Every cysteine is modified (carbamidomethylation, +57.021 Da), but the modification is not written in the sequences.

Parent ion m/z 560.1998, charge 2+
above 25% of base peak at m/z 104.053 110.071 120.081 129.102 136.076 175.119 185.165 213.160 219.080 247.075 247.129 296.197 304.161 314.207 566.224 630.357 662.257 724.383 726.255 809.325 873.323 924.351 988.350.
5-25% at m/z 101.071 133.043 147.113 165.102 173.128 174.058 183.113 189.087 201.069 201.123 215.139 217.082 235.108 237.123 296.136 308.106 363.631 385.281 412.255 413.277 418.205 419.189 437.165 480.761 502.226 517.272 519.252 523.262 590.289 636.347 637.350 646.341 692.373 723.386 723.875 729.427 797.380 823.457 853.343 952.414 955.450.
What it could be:
1. MDFCM(ox)DER	0.99
Formula: C43H66N12O17S3; Calculated monoisotopic mass: 1118.3831 Da; Share of listed intensity explained: 47%; Bond coverage: 7 of 7; Precursor neutral mass: 1118.385 Da
Peaks accounted for: 175.119 is y1, 304.161 is y2, 419.189 is y3, 566.224 is y4, 726.255 is y5, 363.631 is y5++, 873.323 is y6, 437.165 is y6++, 988.350 is y7, 247.075 is b2, 502.226 is y4-CH4SO, 662.257 is y5-CH4SO, 809.325 is y6-CH4SO, 924.351 is y7-CH4SO, 219.080 is a2, 104.053 is imm(M), 120.081 is imm(F), 133.043 is imm(C(cam))
Apparently also in the isolation window: SEQGGHEQVVLVQDR (3+), giving 217.082 is b2, 418.205 is y3, 517.272 is y4, 630.357 is y5, 729.427 is y6, 853.343 is b8, 952.414 is b9

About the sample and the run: The peptides come from proteins digested with trypsin. Spectra were acquired by HCD fragmentation; the instrument was Orbitrap Exploris 480.